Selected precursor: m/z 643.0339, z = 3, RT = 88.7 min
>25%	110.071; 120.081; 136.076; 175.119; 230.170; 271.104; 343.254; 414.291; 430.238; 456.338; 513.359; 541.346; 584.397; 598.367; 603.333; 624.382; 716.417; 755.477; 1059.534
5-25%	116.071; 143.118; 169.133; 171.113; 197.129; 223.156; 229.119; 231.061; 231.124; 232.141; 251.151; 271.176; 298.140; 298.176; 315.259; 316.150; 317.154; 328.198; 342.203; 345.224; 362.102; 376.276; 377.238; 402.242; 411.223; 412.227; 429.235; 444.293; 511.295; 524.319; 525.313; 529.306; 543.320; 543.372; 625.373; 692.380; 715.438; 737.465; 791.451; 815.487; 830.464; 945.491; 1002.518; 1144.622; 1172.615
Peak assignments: internal AV-CO (143.12) | internal PV-CO (169.13) | internal AV (171.11) | y1 (175.12) | internal PV (197.13) | cleaved tag (230.17) | internal DD (231.06) | y2 (232.14) | y5^2+ (271.18) | internal TPV (298.18) | a1 (315.26) | y3-NH3 (328.20) | b1 (343.25) | y3 (345.22) | internal MDD (362.10) | b2 (414.29) | y4 (444.29) | b3 (513.36) | y5-NH3 (524.32) | y5 (541.35) | b4 (584.40) | y6-H2O (624.38) | y6-NH3 (625.37) | b5 (715.44) | y7-H2O (737.47) | y7 (755.48) | b6 (830.46) | b7 (945.49) | b8 (1002.52) | b9 (1059.53) | a10 (1144.62) | b10 (1172.62)
Peptide matches:
1) [TMT6plex]-IAVAMDDGGLLTPVLGR 0.99
Modifications: a TMT 6/10/11-plex tag on the N-terminus | Molecular formula: C82[13C]4H148N21[15N]O25S | Theoretical neutral mass: 1926.0811 Da | Error: -0.6 ppm | Cleavages seen: 15 of 16 | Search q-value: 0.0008 | Neutral mass: 1926.080 Da | Residues the ladder does not order: L11-T12

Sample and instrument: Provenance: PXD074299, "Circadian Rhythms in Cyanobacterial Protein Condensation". The sample originates from Synechococcus elongatus PCC 7942 = FACHB-805. The sample: strain: PCC 7942; time: dawn; extract: insoluble pellet fraction. The proteins had been digested by trypsin. Run on Orbitrap Fusion Lumos, fragmented with HCD.